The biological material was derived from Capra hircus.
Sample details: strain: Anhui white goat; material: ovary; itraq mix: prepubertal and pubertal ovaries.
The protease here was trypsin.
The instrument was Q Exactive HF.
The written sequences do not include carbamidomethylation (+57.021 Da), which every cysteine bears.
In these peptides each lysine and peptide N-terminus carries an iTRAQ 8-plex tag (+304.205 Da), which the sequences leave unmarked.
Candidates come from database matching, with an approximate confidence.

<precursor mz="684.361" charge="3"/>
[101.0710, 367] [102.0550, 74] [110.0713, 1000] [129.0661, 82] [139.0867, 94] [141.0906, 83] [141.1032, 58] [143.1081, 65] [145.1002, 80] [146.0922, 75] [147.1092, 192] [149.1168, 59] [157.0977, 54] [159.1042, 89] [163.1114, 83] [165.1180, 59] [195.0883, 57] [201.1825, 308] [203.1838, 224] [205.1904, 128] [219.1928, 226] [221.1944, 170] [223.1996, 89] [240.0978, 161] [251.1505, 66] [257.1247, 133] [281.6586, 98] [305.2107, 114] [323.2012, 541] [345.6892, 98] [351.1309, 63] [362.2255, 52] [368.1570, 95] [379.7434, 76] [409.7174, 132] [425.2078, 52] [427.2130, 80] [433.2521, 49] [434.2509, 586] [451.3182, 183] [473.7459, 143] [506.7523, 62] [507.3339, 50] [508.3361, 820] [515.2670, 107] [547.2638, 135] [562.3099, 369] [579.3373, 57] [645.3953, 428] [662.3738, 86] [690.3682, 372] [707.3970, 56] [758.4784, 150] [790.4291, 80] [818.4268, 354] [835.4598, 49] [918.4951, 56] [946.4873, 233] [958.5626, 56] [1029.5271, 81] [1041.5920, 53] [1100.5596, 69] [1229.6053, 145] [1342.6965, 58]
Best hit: EQQQQM[Oxidation]AELHGK
Confidence: very strong, 99%
Modifications: oxidation on M6 | Molecular formula: C72[13C]14H143N25[15N]2O28S | Calculated mass: 2050.0727 Da | Explained intensity: 63% | Bonds covered: 10 of 11 | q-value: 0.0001 | From protein: Ribosome-binding protein 1 (RRBP1, A0A452FQ35) | Species: Capra hircus | Neutral mass: 2050.061 Da
Assignments:
imm(H): 110.07
y(2): 508.34
b(1): 434.25
y(3)++: 323.20
y(3): 645.40
b(3): 690.37
b(2): 562.31
imm(Q): 101.07
b(4): 818.43
b(5): 946.49
y(1): 451.32
y(4): 758.48
b(8)-CH4SO: 1229.61
internal QQ: 257.12
tag ion: 305.21
a(3): 662.37
b(6)-CH4SO: 1029.53
a(4): 790.43
y(4)++: 379.74
imm(E): 102.06
b(7)-CH4SO: 1100.56
internal LH: 251.15
internal HG: 195.09
a(5): 918.50
y(6): 958.56
y(7)-CH4SO: 1041.59